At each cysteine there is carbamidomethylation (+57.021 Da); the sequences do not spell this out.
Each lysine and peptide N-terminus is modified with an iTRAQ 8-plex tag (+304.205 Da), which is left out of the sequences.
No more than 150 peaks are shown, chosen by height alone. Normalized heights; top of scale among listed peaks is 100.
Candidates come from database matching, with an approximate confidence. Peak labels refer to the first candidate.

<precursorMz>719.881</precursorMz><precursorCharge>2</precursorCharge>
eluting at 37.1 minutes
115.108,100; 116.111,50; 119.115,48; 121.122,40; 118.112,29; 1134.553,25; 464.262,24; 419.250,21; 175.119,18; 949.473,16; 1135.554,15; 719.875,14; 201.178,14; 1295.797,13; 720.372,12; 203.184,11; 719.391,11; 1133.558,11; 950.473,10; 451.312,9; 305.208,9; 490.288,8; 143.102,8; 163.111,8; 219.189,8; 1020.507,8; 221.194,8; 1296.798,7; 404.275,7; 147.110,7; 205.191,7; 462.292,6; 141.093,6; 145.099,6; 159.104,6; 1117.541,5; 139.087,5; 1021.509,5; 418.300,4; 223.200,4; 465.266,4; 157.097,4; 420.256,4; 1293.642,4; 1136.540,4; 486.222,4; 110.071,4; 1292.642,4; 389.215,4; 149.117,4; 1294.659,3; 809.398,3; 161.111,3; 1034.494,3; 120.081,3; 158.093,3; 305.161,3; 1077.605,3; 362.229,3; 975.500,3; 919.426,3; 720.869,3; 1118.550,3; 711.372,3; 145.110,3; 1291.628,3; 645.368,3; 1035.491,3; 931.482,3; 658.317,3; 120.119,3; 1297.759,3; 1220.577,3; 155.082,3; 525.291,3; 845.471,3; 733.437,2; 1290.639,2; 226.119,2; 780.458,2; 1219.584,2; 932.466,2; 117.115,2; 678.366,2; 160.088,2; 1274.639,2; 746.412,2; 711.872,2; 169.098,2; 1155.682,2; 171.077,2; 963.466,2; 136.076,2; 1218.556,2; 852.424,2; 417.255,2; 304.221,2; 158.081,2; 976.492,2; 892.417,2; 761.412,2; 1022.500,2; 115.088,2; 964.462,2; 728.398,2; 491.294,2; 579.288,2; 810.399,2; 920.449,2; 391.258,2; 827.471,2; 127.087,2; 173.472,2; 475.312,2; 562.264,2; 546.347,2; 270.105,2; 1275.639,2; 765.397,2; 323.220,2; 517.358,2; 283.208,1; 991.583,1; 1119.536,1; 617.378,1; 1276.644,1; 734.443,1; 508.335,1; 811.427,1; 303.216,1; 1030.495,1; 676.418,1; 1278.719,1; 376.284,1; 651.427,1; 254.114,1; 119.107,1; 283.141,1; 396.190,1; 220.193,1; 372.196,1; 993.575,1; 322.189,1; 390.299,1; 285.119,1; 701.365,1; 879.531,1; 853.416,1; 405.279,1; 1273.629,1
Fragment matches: 115.108: reporter ion; 116.111: reporter ion; 117.115: reporter ion; 118.112: reporter ion; 119.107: reporter ion; 119.115: reporter ion; 120.119: reporter ion; 121.122: reporter ion; 158.093: y1-NH3; 175.119: y1; 305.161: y2-NH3; 322.189: y2; 391.258: a1; 419.250: b1; 420.256: b1 M+1; 462.292: a2; 464.262: y4; 465.266: y4 M+1; 486.222: internal PSSVD; 490.288: b2; 491.294: b2 M+1; 562.264: y5-NH3; 579.288: y5; 678.366: y6; 711.372: precursor-NH3++; 711.872: precursor-NH3++ M+1; 761.412: b5; 765.397: y7; 852.424: y8; 931.482: y9-H2O; 949.473: y9; 950.473: y9 M+1; 975.500: b7; 1020.507: y10; 1021.509: y10 M+1
Interpretation: NAPSSVDAAFR
Probability correct: 99%
Theoretical neutral mass: 1437.7519 Da
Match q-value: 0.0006
Protein: Hemopexin (HPX, P50828)
Residues: 94-104
Species: Sus scrofa
Precursor neutral mass: 1437.747 Da
Another precursor seems to contribute: VAAAYPGDVDR/2 at m/z 719.38, with 389.215: y3; 658.317: y6; 780.458: b5; 892.417: y8; 1034.494: y10

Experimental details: The sample derives from Sus scrofa domesticus. Sample details: run type: fraction series; strain: Duroc x Landrace x Large White crossbred; material: longissimus dorsi skeletal muscle; multiplexed diets: control (1.31% lysine), lysine deficiency (0.83% lysine), lysine rescue, pooled reference; fraction: 14. Proteins were subjected to digestion with trypsin. Spectra were recorded on Orbitrap Fusion using HCD fragmentation.